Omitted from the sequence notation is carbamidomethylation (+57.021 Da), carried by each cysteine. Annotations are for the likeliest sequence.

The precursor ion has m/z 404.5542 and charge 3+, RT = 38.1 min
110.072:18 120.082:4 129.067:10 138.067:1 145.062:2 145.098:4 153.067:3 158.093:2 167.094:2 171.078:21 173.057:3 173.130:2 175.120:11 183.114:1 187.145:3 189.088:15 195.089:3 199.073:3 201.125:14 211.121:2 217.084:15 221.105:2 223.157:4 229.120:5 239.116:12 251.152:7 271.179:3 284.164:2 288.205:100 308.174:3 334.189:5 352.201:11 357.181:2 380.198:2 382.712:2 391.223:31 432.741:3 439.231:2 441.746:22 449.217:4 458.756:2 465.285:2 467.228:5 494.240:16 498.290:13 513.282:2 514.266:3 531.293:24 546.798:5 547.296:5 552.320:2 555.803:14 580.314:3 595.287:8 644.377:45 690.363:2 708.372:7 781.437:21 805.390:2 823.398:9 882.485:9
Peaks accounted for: 175.12 [y_1 +R], 288.21 [y_2 +L], 531.29 [y_4 +QD], 644.38 [y_5 +L], 781.44 [y_6 +H], 391.22 [y_6 2+], 882.49 [y_7 +T], 441.75 [y_7 2+], 498.29 [y_8 2+ +L], 555.80 [y_9 2+ +D], 217.08 [b_2 +TD], 158.09 [y_1-NH3], 271.18 [y_2-NH3], 513.28 [y_4-H2O], 514.27 [y_4-NH3], 382.71 [y_6-NH3 2+], 432.74 [y_7-H2O 2+], 546.80 [y_9-H2O 2+], 199.07 [b_2-H2O], 189.09 [a_2], 201.13 [internal-DL-CO], 211.12 [internal-TH-CO], 221.11 [internal-TH-H2O], 223.16 [internal-HL-CO], 229.12 [internal-DL], 239.12 [internal-TH], 251.15 [internal-HL], 334.19 [internal-LTH-H2O], 352.20 [internal-LTH], 357.18 [internal-LQD], 465.29 [internal-LTHL], 467.23 [internal-DLTH], 494.24 [internal-HLQD], 110.07 [imm. H], 547.30 [y_9-H2O 2+ 13C]
Candidate sequences:
1. TDLTHLQDLR [confident]
Elemental formula: C51H86N16O18
Precursor mass error: +8.4 ppm
Explained intensity: 81%
Precursor neutral mass: 1210.641 Da
Order not shown by the fragments: Q7-D8

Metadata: In terms of species, the sample is from Homo sapiens. Acquired with HCD fragmentation.